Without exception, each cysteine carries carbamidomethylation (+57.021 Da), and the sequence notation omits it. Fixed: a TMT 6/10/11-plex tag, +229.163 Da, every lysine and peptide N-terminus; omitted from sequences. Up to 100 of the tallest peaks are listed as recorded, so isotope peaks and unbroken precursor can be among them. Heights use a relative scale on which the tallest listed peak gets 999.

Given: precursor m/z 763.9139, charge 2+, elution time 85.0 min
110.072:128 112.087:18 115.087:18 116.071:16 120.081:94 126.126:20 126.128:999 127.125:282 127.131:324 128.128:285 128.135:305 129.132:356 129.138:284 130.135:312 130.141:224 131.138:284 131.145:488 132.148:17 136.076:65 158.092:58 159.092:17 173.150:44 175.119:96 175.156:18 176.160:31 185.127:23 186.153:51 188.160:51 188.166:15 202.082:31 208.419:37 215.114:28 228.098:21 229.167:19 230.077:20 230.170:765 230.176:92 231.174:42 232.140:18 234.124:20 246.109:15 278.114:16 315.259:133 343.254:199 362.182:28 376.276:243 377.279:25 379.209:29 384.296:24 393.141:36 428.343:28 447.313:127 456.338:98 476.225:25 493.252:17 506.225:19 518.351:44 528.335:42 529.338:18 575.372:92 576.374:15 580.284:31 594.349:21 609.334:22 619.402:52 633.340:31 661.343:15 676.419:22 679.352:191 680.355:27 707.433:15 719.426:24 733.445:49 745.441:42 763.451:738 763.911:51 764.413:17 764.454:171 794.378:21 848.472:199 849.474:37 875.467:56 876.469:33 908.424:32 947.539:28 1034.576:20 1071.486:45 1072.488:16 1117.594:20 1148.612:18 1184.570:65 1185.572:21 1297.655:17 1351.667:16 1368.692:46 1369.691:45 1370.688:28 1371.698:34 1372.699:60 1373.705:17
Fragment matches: 175.119 = y1 +R, 232.140 = y2 +G, 379.209 = y3 +F, 493.252 = y4 +N, 580.284 = y5 +S, 679.352 = y6 +V, 794.378 = y7 +N[Deamidated], 908.424 = y8 +N, 1071.486 = y9 +Y, 1184.570 = y10 +L, 343.254 = b1 +L, 456.338 = b2 +L, 619.402 = b3 +Y, 733.445 = b4 +N, 848.472 = b5 +N[Deamidated], 947.539 = b6 +V, 1034.576 = b7 +S, 1148.612 = b8 +N, 158.092 = y1-NH3, 215.114 = y2-NH3, 362.182 = y3-NH3, 476.225 = y4-NH3, 661.343 = y6-H2O, 315.259 = a1, 428.343 = a2, 763.911 = precursor^2, 393.141 = int YNN[Deamidated], 506.225 = int LYNN[Deamidated], 112.087 = immonium R-NH3, 120.081 = immonium F, 136.076 = immonium Y, 230.170 = tag ion, 126.126 = reporter, 126.128 = reporter, 127.125 = reporter, 127.131 = reporter, 128.128 = reporter, 128.135 = reporter, 129.132 = reporter, 129.138 = reporter, 130.135 = reporter, 130.141 = reporter, 131.138 = reporter, 131.145 = reporter, 132.148 = reporter isotope, 231.174 = tag ion isotope, 680.355 = y6 isotope, 764.413 = precursor^2 isotope, 849.474 = b5 isotope, 1072.488 = y9 isotope, 1185.572 = y10 isotope
ID: LLYNN[Deamidated]VSNFGR [confident]
Mods: deamidation on N5
Formula: C66[13C]4H108N17[15N]O20
Bond coverage: 10 of 10
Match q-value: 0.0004
Species: Homo sapiens
Observed mass: 1525.813 Da
Order not shown by the fragments: none

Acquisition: The sample was prepared from Homo sapiens. Recorded for this sample: run type: fraction series; material: cells; fraction: 7. The enzyme used for digestion was trypsin. Mass spectrometer: Q Exactive HF. Fragmentation method: HCD.